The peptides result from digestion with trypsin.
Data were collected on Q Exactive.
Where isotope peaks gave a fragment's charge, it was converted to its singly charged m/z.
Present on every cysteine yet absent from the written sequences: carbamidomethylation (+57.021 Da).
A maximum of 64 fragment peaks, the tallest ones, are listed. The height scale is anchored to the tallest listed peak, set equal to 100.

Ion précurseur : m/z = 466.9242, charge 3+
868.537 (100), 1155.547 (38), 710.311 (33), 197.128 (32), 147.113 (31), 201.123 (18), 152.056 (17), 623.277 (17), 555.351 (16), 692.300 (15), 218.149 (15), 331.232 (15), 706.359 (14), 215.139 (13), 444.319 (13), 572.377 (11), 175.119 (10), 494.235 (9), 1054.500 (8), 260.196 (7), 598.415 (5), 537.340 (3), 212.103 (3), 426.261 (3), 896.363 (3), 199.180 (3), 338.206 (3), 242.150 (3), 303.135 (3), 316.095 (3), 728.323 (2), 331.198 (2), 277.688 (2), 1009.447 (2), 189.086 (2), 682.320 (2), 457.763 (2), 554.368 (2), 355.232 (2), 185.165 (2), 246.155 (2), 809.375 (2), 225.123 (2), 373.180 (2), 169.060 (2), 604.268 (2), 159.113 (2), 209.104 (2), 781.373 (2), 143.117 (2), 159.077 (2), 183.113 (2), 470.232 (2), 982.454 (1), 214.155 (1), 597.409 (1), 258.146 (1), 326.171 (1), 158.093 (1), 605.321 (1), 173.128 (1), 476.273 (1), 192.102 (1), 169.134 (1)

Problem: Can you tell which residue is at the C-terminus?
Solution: Lysine, i.e. K.

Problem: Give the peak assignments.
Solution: 147.113 [y1 +K], 218.149 [y2 +A], 331.232 [y3 +L], 444.319 [y4 +I], 572.377 [y5 +Q], 192.102 [b3²⁺ +EPR], 728.323 [b6 +EES], 201.123 [y2-NH3], 555.351 [y5-NH3], 494.235 [b4-H2O], 623.277 [b5-H2O], 710.311 [b6-H2O], 809.375 [b7-H2O], 355.232 [internal QIL]

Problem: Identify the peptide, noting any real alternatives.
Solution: EPREESVQILAK
Estimated probability: 0.99

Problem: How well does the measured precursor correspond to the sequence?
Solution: The m/z calculates to 466.9244, so the error is -0.5 ppm.

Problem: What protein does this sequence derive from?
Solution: Mitochondrial Ribosomal Protein, Small (mrps-22, Q9U3Q0), residues 107 to 118.

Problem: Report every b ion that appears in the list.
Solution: b3 and b6.

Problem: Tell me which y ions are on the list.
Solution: y1, y2, y3, y4 and y5.